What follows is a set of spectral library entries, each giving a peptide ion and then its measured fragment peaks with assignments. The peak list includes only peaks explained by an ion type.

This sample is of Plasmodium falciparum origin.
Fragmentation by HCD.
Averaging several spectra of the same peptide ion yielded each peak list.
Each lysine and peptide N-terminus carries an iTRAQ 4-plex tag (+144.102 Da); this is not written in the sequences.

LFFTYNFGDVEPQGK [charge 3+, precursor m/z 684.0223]
- 136.076/393 immonium Y
- 145.108/177 whole tag
- 198.124/44 internal PQ-CO
- 201.124/47 internal VE-CO
- 205.098/41 internal FG
- 226.119/113 internal PQ
- 229.119/65 internal VE
- 230.199/57 a1
- 234.124/66 internal NF-CO
- 258.194/161 b1
- 262.119/50 internal NF
- 272.125/31 internal GDV
- 278.114/70 internal YN
- 278.665/70 y4-NH3^2+
- 287.178/343 y4^2+
- 291.216/314 y1
- 320.125/139 internal FGD
- 348.237/720 y2
- 405.263/194 b2
- 434.168/34 internal NFGD
- 458.286/77 y3-H2O
- 459.270/267 y3-NH3
- 476.297/208 y3
- 524.337/144 a3
- 552.332/283 b3
- 555.339/50 y4-H2O
- 573.349/999 y4
- 635.370/444 b4-H2O
- 653.380/220 b4
- 702.393/96 y5
- 788.449/41 a5
- 798.433/120 b5-H2O
- 801.461/40 y6
- 816.445/88 b5
- 902.492/37 a6
- 930.487/241 b6
- 973.510/57 y8
- 1077.556/39 b7
- 1232.579/37 b9-NH3
- 1249.604/85 b9
Probability: 0.99